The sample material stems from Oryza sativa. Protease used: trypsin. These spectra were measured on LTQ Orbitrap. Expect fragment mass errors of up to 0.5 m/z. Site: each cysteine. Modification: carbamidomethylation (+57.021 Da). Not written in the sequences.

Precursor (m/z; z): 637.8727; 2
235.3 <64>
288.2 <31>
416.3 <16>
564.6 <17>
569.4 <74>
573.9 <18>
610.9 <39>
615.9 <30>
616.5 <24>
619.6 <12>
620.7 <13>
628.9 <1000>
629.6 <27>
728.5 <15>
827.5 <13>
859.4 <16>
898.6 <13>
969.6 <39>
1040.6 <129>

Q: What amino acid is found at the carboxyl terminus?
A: R (arginine).

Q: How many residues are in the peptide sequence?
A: Residues: 13.

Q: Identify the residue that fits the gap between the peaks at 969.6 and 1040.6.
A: Peak-to-peak difference 71.0; matches alanine (A), residue mass 71.0.

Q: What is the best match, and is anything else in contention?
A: HPAAAVNGLLVGR (confidence 98%)

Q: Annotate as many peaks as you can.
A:
mz,ion
235.3,b2
288.2,b3-H2O
569.4,y12 2+
628.9,precursor-H2O 2+
629.6,precursor-NH3 2+
969.6,y10
1040.6,y11